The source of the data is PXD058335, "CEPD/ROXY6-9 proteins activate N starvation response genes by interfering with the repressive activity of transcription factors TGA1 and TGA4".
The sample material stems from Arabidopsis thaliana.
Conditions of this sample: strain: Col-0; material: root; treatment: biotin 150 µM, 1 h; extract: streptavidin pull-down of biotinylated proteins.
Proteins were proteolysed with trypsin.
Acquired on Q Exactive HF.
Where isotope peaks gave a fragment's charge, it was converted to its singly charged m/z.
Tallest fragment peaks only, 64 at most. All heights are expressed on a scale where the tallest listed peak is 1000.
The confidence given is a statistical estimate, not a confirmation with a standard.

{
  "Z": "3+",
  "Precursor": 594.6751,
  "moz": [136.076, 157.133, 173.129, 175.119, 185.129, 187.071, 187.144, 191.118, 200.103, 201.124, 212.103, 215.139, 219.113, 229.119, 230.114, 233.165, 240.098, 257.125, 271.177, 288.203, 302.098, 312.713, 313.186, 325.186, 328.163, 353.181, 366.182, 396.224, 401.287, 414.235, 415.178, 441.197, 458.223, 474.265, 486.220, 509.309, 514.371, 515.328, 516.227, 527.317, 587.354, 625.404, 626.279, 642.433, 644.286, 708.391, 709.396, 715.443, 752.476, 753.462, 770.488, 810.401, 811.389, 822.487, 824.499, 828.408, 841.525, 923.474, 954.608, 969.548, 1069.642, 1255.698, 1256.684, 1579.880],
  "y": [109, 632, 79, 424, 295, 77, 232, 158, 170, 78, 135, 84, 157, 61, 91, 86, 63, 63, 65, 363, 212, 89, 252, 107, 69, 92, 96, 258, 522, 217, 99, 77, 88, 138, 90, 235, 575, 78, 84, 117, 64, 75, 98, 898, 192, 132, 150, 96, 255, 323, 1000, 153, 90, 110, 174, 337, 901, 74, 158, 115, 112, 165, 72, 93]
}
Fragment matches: y(1) +R (175.119); y(2) +L (288.203); y(3) +L (401.287); y(4) +L (514.371); y(5) +Q (642.433); y(6) +Q (770.488); y(7) +A (841.525); y(8) +I (954.608); y(9) +D (1069.642); y(11) +DA (1255.698); b(2) +AI (185.129); b(3) +Q (313.186); b(4) +T (414.235); b(5) +I (527.317); b(8) +DAD (828.408); y(2)-NH3 (271.177); y(5)-NH3 (625.404); y(6)-NH3 (753.462); y(7)-NH3 (824.499); y(14)-H2O (1579.880); b(4)-H2O (396.224); b(5)-H2O (509.309); b(8)-H2O (810.401); b(8)-NH3 (811.389); b(9)-H2O (923.474); a(2) (157.133); internal DA (187.071); internal TI-CO (187.144); internal AQ (200.103); internal ID-CO (201.124); internal QT-H2O (212.103); internal TI (215.139); internal ID (229.119); internal QT (230.114); internal QQ (257.125); internal DAD (302.098); internal AQQ (328.163); internal QTID (458.223)
Proposed sequence: AIQTIDADIAQQLLLR
Estimated confidence: 0.99
Alternatives: none found
Modified residues: none; Precursor mass error: -0.7 ppm; Neutral mass: 1781.003 Da; Order not shown by the fragments: A1-I2, D6-A7